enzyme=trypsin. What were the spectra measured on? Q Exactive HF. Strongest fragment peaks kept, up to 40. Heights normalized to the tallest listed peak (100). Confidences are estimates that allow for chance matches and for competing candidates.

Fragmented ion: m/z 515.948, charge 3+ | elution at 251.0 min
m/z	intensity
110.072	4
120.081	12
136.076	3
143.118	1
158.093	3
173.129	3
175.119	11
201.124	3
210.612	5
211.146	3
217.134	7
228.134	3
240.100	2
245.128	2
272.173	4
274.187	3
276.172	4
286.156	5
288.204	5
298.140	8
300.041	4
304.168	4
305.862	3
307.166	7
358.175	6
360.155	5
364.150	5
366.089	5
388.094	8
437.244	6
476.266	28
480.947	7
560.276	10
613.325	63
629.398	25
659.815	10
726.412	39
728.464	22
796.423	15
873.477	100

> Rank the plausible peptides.
1. LPFDTVFLHAMVR (0.99)

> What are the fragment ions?
175.119 y1; 274.187 y2; 476.266 y4; 613.325 y5; 307.166 y5²⁺; 726.412 y6; 873.477 y7; 437.244 y7²⁺; 211.146 b2; 158.093 y1-NH3; 173.129 internal TV-CO; 201.124 internal TV; 217.134 internal PF-CO; 245.128 internal PF; 360.155 internal PFD; 364.150 internal FDT; 560.276 internal PFDTV; 110.072 immonium H; 120.081 immonium F

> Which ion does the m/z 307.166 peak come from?
You are looking at y5²⁺ at m/z 307.166, which corresponds to the last 5 residues (HAMVR), charge 2+.

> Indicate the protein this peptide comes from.
valine--tRNA ligase (BN1205_056570, A0A0F7UQB9, Toxoplasma gondii), residues 726 to 738; it is shared, with other genes numbering 1.